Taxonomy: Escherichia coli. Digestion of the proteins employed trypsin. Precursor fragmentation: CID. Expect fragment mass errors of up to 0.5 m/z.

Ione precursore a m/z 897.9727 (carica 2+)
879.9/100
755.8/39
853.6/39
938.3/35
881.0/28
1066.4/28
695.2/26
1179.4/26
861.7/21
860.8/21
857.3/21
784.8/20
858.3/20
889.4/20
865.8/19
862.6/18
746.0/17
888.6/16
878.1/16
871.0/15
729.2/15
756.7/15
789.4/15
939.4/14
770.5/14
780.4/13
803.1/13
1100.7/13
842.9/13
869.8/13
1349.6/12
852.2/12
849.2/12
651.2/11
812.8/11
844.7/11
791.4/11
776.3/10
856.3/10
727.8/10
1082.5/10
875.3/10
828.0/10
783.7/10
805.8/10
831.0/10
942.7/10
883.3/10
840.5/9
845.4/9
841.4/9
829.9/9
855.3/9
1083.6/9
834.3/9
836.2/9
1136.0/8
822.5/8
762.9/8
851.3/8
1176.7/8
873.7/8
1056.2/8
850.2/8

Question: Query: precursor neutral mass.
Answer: Computed: 1793.931 Da. Method: (m/z − 1.00728) × 2.

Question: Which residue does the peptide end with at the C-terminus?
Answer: R (arginine).

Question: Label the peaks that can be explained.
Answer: {"y(8)+": 938.3, "y(9)+": 1066.4, "y(5)+": 695.2, "y(10)+": 1179.4, "b(8)+": 857.3, "b(7)+": 729.2, "y(8)+ M+1": 939.4, "y(12)+": 1349.6, "y(6)-H2O+": 776.3}

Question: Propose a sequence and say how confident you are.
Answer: NALFGIIQGSVYEDLR - confident

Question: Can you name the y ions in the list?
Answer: y5, y8, y9, y10 and y12.

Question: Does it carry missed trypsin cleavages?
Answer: It has none.

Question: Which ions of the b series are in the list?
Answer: b7 and b8.